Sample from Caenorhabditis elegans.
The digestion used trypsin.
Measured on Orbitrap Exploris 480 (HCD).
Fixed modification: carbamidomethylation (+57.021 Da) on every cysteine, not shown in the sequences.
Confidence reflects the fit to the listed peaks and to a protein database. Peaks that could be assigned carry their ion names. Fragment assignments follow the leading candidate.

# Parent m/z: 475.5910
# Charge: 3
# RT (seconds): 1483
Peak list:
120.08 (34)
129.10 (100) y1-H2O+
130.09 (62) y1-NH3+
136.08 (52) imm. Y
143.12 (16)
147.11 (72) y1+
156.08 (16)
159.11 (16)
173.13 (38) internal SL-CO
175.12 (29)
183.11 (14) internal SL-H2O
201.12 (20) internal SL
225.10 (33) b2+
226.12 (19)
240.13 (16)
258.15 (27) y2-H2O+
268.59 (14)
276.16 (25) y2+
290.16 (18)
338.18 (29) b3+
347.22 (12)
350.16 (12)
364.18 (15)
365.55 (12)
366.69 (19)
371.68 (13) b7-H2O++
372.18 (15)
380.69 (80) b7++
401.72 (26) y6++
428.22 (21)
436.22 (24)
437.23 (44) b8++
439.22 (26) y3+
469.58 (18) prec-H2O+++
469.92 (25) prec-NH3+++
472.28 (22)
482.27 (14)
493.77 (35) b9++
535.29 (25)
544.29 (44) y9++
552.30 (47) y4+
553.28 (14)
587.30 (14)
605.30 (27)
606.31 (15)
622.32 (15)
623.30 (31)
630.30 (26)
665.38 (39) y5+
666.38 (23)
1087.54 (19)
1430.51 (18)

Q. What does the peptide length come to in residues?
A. 12 residues.

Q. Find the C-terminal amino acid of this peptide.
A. Lysine, K.

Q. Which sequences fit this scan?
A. HSLPSTHILYEK
Probability: 99%

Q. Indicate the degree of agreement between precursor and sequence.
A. The error is +3.6 ppm, given a calculated m/z of 475.5893.

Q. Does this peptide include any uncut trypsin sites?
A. No missed sites.